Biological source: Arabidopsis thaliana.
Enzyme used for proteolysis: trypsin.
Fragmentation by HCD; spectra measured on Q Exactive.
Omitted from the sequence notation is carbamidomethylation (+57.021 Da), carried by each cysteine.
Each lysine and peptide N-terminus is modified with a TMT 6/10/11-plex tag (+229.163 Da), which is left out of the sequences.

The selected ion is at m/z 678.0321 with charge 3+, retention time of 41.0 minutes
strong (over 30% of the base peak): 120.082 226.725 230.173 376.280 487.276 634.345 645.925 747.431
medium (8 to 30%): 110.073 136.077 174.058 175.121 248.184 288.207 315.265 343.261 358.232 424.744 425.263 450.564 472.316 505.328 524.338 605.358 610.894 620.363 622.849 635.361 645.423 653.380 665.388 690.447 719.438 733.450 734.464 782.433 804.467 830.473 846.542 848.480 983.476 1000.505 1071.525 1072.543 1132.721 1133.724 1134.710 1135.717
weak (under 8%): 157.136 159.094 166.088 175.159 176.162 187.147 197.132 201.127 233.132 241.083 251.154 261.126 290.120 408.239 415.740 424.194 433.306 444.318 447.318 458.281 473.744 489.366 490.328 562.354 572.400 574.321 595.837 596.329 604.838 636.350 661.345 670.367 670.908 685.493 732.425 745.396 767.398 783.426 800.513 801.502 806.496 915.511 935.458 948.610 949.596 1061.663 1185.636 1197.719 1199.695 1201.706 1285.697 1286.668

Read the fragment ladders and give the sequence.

Precursor record: m/z 678.0321 | charge 3+ | neutral mass 2031.074 Da.

The y-ion series, read from the C-terminus, with a start of 19.018 (water plus a proton):
y1 175.121: +156.103 = R
y2 288.207: +113.086 = L/I
y3 425.263: +137.056 = H
y4 524.338: +99.075 = V
y5 653.380: +129.042 = E
y6 782.433: +129.053 = E
y 1000.505: +218.072 = possibly A + M(+15.99), or M + S (order not shown)
y 1071.525: +71.020 = A
End of the y ladder to MH+: 960.56 = a gap (residues unknown)

b ions, from the N-terminus, starting at a proton (1.007):
b1 358.232: +357.225 = Q with the terminal +229.16
b2 487.276: +129.044 = E
b3 634.345: +147.069 = F
b4 747.431: +113.086 = L/I
b5 848.480: +101.049 = T

Across the two ladders, b 848.480 to the complement of y 1071.525: 113.08 = L/I

So far the sequence reads QEFLTLA[218.072 Da]EEVHLR, with masses in place of the unread parts. I and L are not distinguished.

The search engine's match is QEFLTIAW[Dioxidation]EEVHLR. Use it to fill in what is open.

218.072: W[Dioxidation], 218.069 by calculation
The peptide's calculated mass is 2031.063 Da.

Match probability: 0.90
Peak annotations:
230.173,intact tag
120.082,imm(F)
634.345,b3
487.276,b2
747.431,b4
848.480,b5
830.473,b5-18
1071.525,y8
1072.543,y8 iso1
110.073,imm(H)
175.121,y1
425.263,y3
653.380,y5
635.361,y5-18
1000.505,y7
782.433,y6
524.338,y4
983.476,y7-17
358.232,b1
719.438,a4
288.207,y2
159.094,imm(W)
783.426,y6 iso1
408.239,y3-17
636.350,y5-17